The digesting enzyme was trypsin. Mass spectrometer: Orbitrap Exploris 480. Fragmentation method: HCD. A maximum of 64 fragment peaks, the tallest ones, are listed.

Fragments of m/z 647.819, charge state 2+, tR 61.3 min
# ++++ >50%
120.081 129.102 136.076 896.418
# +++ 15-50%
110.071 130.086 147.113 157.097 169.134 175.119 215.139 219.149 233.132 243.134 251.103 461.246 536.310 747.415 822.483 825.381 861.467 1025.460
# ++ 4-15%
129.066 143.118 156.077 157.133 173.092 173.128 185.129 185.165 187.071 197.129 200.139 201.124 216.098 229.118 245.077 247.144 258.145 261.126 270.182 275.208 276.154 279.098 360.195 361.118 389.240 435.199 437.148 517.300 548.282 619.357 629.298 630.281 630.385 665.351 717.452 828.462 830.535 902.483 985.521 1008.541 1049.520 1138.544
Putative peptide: GVLEAC[Carbamidomethyl]EFLEK
Certainty: very high
PTMs: carbamidomethylation on C6
Formula: C57H91N13O19S
Calculated monoisotopic mass: 1293.6275 Da
Intensity explained: 39%
Bond coverage: 9 of 10
Order taken from the database: G1-V2
Peak annotations: 120.081: immonium F | 129.102: a2 | 130.086: y1-NH3 | 147.113: y1 | 157.097: b2 | 258.145: y2-H2O | 270.182: b3 | 276.154: y2 | 361.118: int(EAC[Carbamidomethyl]) | 389.240: y3 | 437.148: int(C[Carbamidomethyl]EF) | 536.310: y4 | 665.351: y5 | 825.381: y6 | 896.418: y7 | 1025.460: y8 | 1138.544: y9